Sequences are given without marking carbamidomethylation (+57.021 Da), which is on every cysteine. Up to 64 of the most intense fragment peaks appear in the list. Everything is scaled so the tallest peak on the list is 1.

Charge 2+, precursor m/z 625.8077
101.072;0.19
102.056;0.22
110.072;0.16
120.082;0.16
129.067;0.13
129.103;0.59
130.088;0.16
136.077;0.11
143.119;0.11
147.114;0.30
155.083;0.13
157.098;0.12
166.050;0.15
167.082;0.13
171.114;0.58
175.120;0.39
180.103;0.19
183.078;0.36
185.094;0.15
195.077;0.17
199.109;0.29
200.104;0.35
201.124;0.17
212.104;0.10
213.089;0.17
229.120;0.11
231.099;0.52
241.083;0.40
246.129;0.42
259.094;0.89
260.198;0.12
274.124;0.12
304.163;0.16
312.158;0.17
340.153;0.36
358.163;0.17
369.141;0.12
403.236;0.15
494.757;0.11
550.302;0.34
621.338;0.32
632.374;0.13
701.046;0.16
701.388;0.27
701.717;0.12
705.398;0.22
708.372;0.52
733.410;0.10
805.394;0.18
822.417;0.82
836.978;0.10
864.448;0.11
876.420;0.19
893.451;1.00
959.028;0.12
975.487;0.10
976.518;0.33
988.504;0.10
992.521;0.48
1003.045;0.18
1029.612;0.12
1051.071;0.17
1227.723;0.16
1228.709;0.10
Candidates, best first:
#1 EQ(+0.98)VANSAFVER (prob. 0.99)
Calculated monoisotopic mass: 1249.5939 Da
Mass error: +5.6 ppm
Explained intensity: 53%
Cleavages seen: 9 of 10
Fragment ions: 102.056 is a1, 120.082 is F immonium, 143.119 is int(VA-CO), 171.114 is int(VA), 175.120 is y1, 201.124 is int(Q(+0.98)V-CO), 229.120 is int(Q(+0.98)V), 231.099 is a2, 241.083 is b2-H2O, 259.094 is b2, 304.163 is y2, 340.153 is b3-H2O, 358.163 is b3, 403.236 is y3, 550.302 is y4, 621.338 is y5, 708.372 is y6, 805.394 is y7-NH3, 822.417 is y7, 876.420 is y8-NH3, 893.451 is y8, 975.487 is y9-NH3, 992.521 is y9

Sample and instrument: In terms of species, the sample is from Homo sapiens. Sample details: material: cell line; strain: TYKNU. Digest: trypsin. Precursor fragmentation: HCD.